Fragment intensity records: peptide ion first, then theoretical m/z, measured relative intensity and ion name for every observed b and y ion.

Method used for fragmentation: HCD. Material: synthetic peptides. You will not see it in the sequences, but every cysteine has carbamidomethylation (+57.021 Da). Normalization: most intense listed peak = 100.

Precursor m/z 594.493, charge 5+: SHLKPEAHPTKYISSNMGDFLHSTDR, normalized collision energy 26
175.119 16% (y1) / 308.146 19% (y5^2) / 364.688 4% (y6^2) / 391.194 6% (y3) / 393.513 5% (y10^3) / 409.560 9% (b11^3) / 438.222 20% (y7^2) / 460.538 3% (y12^3) / 463.914 12% (b12^3) / 478.226 28% (y4)
489.549 3% (y13^3) / 495.736 9% (y8^2) / 501.609 10% (b13^3) / 524.246 100% (y9^2) / 530.619 3% (b14^3) / 559.630 6% (b15^3) / 589.767 63% (y10^2) / 597.644 11% (b16^3) / 613.836 12% (b11^2) / 615.284 31% (y5)
624.297 4% (y16^3) / 641.324 4% (b17^3) / 646.788 23% (y11^2) / 690.304 28% (y12^2) / 695.367 6% (b12^2) / 698.674 9% (b19^3) / 728.369 9% (y6) / 733.820 27% (y13^2) / 751.909 7% (b13^2) / 790.362 5% (y14^2)
795.425 9% (b14^2) / 838.941 6% (b15^2) / 871.894 6% (y15^2) / 875.437 6% (y7) / 895.963 15% (b16^2) / 1047.485 7% (y9)

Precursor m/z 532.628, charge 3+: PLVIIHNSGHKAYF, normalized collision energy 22
166.086 33% (y1) / 211.144 39% (b2) / 310.213 13% (b3) / 329.150 7% (y2) / 337.223 10% (b6^2) / 394.245 9% (b7^2) / 423.297 4% (b4) / 437.761 6% (b8^2) / 462.222 9% (y8^2) / 466.272 4% (b9^2)
528.282 6% (y4) / 530.752 12% (y9^2) / 536.381 4% (b5) / 587.294 11% (y10^2) / 598.849 6% (b11^2) / 634.367 12% (b12^2) / 643.836 32% (y11^2) / 665.341 2% (y5) / 693.370 100% (y12^2) / 715.899 12% (b13^2)
722.362 3% (y6) / 749.912 28% (y13^2) / 809.394 5% (y7) / 923.437 4% (y8)

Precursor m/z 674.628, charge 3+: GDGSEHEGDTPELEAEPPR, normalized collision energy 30
173.056 3% (b2) / 175.119 16% (y1) / 185.116 5% (y3^2) / 272.172 15% (y2) / 369.224 100% (y3) / 406.219 3% (y7^2) / 498.267 32% (y4) / 519.267 23% (y9^2) / 541.705 8% (b11^2) / 569.304 86% (y5)
583.211 6% (b6) / 606.226 19% (b12^2) / 662.768 11% (b13^2) / 698.347 72% (y6) / 712.253 11% (b7) / 727.289 4% (b14^2) / 811.431 37% (y7) / 884.302 15% (b9) / 940.473 15% (y8) / 985.349 41% (b10)
1037.526 7% (y9) / 1211.445 34% (b12) / 1324.529 6% (b13)

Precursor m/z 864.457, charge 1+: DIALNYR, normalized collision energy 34
175.119 39% (y1) / 229.118 34% (b2) / 300.155 78% (b3) / 338.182 15% (y2) / 413.239 15% (b4) / 452.225 8% (y3) / 527.282 6% (b5) / 565.309 5% (y4) / 636.346 7% (y5) / 690.346 5% (b6)
749.430 100% (y6)

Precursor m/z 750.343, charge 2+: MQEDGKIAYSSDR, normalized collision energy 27
175.119 37% (y1) / 260.106 84% (b2) / 377.178 11% (y3) / 389.149 23% (b3) / 464.210 30% (y4) / 498.759 9% (y9^2) / 504.176 33% (b4) / 556.273 10% (y10^2) / 561.197 10% (b5) / 620.794 40% (y11^2)
627.273 39% (y5) / 684.823 28% (y12^2) / 689.292 21% (b6) / 698.310 100% (y6) / 802.376 43% (b7) / 811.394 91% (y7) / 873.413 15% (b8) / 939.489 15% (y8) / 996.511 54% (y9) / 1036.477 11% (b9)
1111.538 44% (y10) / 1240.580 84% (y11) / 1325.568 15% (b12) / 1368.639 5% (y12)

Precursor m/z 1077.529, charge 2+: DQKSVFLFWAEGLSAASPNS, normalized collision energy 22
220.093 2% (y2) / 244.093 2% (b2) / 317.146 100% (y3) / 372.188 2% (b3) / 404.178 41% (y4) / 459.220 3% (b4) / 475.215 8% (y5) / 546.252 8% (y6) / 558.288 10% (b5) / 633.284 20% (y7)
705.357 8% (b6) / 746.368 1% (y8) / 803.389 14% (y9) / 818.441 20% (b7) / 875.944 4% (b16^2) / 919.460 6% (b17^2) / 932.432 10% (y10) / 955.986 3% (y18^2) / 965.509 27% (b8) / 1003.469 21% (y11)
1020.015 3% (y19^2) / 1025.007 8% (b19^2) / 1151.588 19% (b9) / 1189.548 22% (y12) / 1222.625 6% (b10) / 1336.617 7% (y13) / 1351.668 7% (b11) / 1449.701 1% (y14) / 1521.774 3% (b13)

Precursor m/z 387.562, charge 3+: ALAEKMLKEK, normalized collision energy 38
147.113 100% (y1) / 185.128 42% (b2) / 276.155 42% (y2) / 388.739 7% (y6^2) / 404.250 44% (y3) / 453.260 6% (y7^2) / 517.334 45% (y4) / 648.375 70% (y5) / 776.470 29% (y6)

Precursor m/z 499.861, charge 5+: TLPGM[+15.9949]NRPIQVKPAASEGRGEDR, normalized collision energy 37
175.119 16% (y1) / 215.139 11% (b2) / 290.146 10% (y2) / 345.170 12% (y6^2) / 382.183 6% (y11^3) / 488.726 12% (y9^2) / 524.244 20% (y10^2) / 572.771 100% (y11^2) / 636.818 8% (y12^2) / 660.684 3% (y18^3)
686.352 9% (y13^2) / 728.703 9% (y20^3) / 750.382 3% (y14^2)

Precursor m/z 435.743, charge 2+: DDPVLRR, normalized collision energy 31
175.119 26% (y1) / 231.061 4% (b2) / 320.716 100% (y5^2) / 328.114 2% (b3) / 331.220 1% (y2) / 378.230 4% (y6^2) / 444.304 6% (y3) / 543.373 2% (y4) / 640.425 1% (y5) / 696.367 1% (b6)

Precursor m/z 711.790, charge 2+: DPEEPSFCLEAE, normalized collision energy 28
148.060 100% (y1) / 213.087 10% (b2) / 219.098 75% (y2) / 342.130 14% (b3) / 461.224 6% (y4) / 471.172 21% (b4) / 621.255 5% (y5) / 655.257 6% (b6) / 802.325 17% (b7) / 962.356 40% (b8)
1075.440 23% (b9) / 1204.483 18% (b10) / 1275.520 6% (b11)

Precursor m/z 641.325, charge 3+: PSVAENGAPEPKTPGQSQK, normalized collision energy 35
147.113 16% (y1) / 185.092 82% (b2) / 275.171 8% (y2) / 284.160 36% (b3) / 322.672 3% (y6^2) / 355.198 19% (b4) / 362.203 19% (y3) / 373.196 2% (y7^2) / 484.240 14% (b5) / 485.769 47% (y9^2)
490.262 4% (y4) / 547.283 7% (y5) / 598.283 5% (b6) / 598.817 58% (y11^2) / 634.336 9% (y12^2) / 644.336 100% (y6) / 655.305 8% (b7) / 662.846 19% (y13^2) / 719.868 25% (y14^2) / 726.342 12% (b8)
745.384 43% (y7) / 784.389 33% (y15^2) / 819.908 54% (y16^2) / 869.442 29% (y17^2) / 873.479 10% (y8) / 912.958 38% (y18^2) / 970.532 62% (y9) / 1099.574 6% (y10) / 1196.627 69% (y11) / 1324.686 5% (y13)
1438.729 3% (y14)